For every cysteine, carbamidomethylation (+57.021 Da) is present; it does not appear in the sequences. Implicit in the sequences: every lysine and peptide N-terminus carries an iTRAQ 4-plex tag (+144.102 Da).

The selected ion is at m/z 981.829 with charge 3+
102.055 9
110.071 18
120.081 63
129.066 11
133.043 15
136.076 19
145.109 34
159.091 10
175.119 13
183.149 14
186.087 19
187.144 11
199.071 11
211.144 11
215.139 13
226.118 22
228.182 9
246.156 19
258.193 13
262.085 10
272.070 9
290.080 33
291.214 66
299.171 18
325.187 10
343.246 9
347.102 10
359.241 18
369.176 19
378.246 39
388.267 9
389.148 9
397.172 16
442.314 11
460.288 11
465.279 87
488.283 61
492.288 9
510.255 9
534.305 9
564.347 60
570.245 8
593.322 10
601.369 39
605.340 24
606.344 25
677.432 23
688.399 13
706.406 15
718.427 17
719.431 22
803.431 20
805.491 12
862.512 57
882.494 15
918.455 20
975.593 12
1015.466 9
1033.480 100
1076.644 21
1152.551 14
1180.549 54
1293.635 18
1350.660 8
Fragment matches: y1 +K = 291.21 | y2 +S = 378.25 | y3 +S = 465.28 | y4 +V = 564.35 | y5 +I = 677.43 | y6 +Q = 805.49 | y7 +G = 862.51 | y8 +L = 975.59 | y9 +T = 1076.64 | b1 +T = 246.16 | b2 +I = 359.24 | b3 +E = 488.28 | b4 +L = 601.37 | b5 +S = 688.40 | b6 +D = 803.43 | b7 +D = 918.46 | b8 +D = 1033.48 | b9 +F = 1180.55 | b10 +L = 1293.64 | b11 +G = 1350.66 | b8-H2O = 1015.47 | a3 = 460.29 | a9 = 1152.55 | int(GQ) = 186.09 | int(TL-CO) = 187.14 | int(TL) = 215.14 | int(EC-CO) = 262.09 | int(EC-H2O) = 272.07 | int(EC) = 290.08 | int(LGQ) = 299.17 | int(GEC) = 347.10 | int(CEV) = 389.15 | E immonium = 102.06 | F immonium = 120.08 | C(cam) immonium = 133.04 | intact tag = 145.11
Candidate peptides:
  TIELSDDDFLGECEVTLGQIVSSK, probability 99%
Molecular formula: C121[13C]6H207N29[15N]2O46S
Cleavages seen: 20 of 23
Neutral mass: 2942.465 Da
Order taken from the database: E12-V15

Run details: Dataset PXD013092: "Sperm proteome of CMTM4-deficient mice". The sample is from Mus musculus. The sample: material: sperm; itraq mix: Cmtm4 knockout and wild type. The protein sample was treated with trypsin for digestion. The measurements were made on Q Exactive.